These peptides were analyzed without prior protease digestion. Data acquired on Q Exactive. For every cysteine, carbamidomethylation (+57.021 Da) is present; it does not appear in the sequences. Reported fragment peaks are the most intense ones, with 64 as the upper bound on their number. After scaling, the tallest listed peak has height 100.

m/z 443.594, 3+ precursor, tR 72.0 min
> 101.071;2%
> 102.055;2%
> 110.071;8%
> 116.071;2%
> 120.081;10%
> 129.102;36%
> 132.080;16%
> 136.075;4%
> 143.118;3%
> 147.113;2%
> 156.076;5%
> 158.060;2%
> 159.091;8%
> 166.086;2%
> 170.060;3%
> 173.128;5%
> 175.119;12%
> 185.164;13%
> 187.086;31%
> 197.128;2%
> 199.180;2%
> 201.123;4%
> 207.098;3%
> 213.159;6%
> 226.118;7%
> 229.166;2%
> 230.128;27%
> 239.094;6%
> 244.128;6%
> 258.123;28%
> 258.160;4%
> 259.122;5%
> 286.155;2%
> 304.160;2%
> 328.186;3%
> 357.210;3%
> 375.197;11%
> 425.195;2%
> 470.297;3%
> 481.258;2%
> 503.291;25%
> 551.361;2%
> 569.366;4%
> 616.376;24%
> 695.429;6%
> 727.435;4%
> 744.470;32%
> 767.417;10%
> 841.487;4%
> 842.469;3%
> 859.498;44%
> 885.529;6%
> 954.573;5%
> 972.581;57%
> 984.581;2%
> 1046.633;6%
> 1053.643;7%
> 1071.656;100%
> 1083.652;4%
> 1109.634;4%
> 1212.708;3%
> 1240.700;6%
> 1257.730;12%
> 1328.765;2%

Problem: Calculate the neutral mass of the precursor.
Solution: In daltons, 1327.760, from (m/z − 1.00728) × 3.

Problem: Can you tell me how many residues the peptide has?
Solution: Residues: 11.

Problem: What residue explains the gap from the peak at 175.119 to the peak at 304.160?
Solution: The spacing comes out at 129.041. That corresponds to glutamate (E), residue mass 129.043.

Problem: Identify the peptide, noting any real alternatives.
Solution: AWVLDKLKAER
ID confidence: 99%

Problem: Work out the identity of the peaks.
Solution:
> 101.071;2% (none)
> 102.055;2% (immonium E)
> 110.071;8% (none)
> 116.071;2% (none)
> 120.081;10% (none)
> 129.102;36% (none)
> 132.080;16% (none)
> 136.075;4% (none)
> 143.118;3% (none)
> 147.113;2% (none)
> 156.076;5% (none)
> 158.060;2% (none)
> 159.091;8% (immonium W)
> 166.086;2% (none)
> 170.060;3% (none)
> 173.128;5% (none)
> 175.119;12% (y1+)
> 185.164;13% (internal VL-CO)
> 187.086;31% (none)
> 197.128;2% (none)
> 199.180;2% (none)
> 201.123;4% (none)
> 207.098;3% (none)
> 213.159;6% (internal VL)
> 226.118;7% (none)
> 229.166;2% (none)
> 230.128;27% (a2+)
> 239.094;6% (none)
> 244.128;6% (internal DK)
> 258.123;28% (b2+)
> 258.160;4% (internal WV-CO)
> 259.122;5% (none)
> 286.155;2% (internal WV)
> 304.160;2% (y2+)
> 328.186;3% (internal VLD)
> 357.210;3% (internal LDK)
> 375.197;11% (y3+)
> 425.195;2% (none)
> 470.297;3% (internal LDKL)
> 481.258;2% (none)
> 503.291;25% (y4+)
> 551.361;2% (none)
> 569.366;4% (none)
> 616.376;24% (y5+)
> 695.429;6% (none)
> 727.435;4% (none)
> 744.470;32% (y6+)
> 767.417;10% (none)
> 841.487;4% (y7-H2O+)
> 842.469;3% (y7-NH3+)
> 859.498;44% (y7+)
> 885.529;6% (none)
> 954.573;5% (b8+)
> 972.581;57% (y8+)
> 984.581;2% (none)
> 1046.633;6% (none)
> 1053.643;7% (y9-H2O+)
> 1071.656;100% (y9+)
> 1083.652;4% (none)
> 1109.634;4% (none)
> 1212.708;3% (none)
> 1240.700;6% (y10-NH3+)
> 1257.730;12% (y10+)
> 1328.765;2% (parent+)

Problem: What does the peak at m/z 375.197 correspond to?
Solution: The ion observed at m/z 375.197 is y3+. It represents the last 3 residues (AER), charge 1+.

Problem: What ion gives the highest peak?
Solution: The peak at m/z 1071.656 belongs to y9+, i.e. the last 9 residues (VLDKLKAER), charge 1+.

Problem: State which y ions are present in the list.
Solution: y1, y2, y3, y4, y5, y6, y7, y8, y9 and y10.